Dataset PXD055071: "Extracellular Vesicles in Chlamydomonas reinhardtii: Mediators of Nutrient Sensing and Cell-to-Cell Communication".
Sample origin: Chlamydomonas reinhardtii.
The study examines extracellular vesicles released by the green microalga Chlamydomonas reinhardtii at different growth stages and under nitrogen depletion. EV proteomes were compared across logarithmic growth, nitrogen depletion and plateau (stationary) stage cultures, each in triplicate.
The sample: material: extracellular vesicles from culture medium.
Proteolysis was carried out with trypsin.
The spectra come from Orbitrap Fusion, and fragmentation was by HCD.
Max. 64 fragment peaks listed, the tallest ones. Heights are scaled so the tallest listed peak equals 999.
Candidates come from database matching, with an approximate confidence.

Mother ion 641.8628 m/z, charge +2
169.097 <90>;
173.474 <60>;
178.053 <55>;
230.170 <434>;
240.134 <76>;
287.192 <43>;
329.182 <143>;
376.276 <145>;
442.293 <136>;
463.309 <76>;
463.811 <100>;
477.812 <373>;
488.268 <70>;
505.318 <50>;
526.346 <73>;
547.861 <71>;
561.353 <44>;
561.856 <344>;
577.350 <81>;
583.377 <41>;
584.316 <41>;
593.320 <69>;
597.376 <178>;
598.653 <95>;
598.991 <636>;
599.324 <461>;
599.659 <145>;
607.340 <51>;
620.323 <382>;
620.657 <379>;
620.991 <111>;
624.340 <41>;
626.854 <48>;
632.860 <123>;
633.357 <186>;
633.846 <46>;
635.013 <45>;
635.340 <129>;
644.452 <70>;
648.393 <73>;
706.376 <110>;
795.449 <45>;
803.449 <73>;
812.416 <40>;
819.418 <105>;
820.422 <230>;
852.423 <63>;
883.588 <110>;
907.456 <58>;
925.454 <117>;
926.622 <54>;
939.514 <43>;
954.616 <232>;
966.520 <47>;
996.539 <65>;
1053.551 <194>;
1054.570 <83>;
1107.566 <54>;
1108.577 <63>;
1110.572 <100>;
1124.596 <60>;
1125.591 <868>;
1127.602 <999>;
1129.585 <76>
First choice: (tmt)-GGGSFANSK(tmt)
Confidence: confident, 99%
Lower-ranked matches: none in contention
Modifications: a TMT 6/10/11-plex tag on the N-terminus and a TMT 6/10/11-plex tag on K9
Elemental formula: C50[13C]8H93N13[15N]2O17
Matched intensity: 20%
Observed mass: 1281.711 Da
Stretches of unproven order: G3-S4
Identified fragments:
y1 376.276
y2 463.309
y3 577.350
y4 648.393
y5 795.449
y7 939.514
y8 996.539
b1 287.192
b4 488.268
b5 635.340
b6 706.376
b7 820.422
b8 907.456
a5 607.340
p-H2O 2+ 632.860
p-NH3 2+ 633.357
intact tag 230.170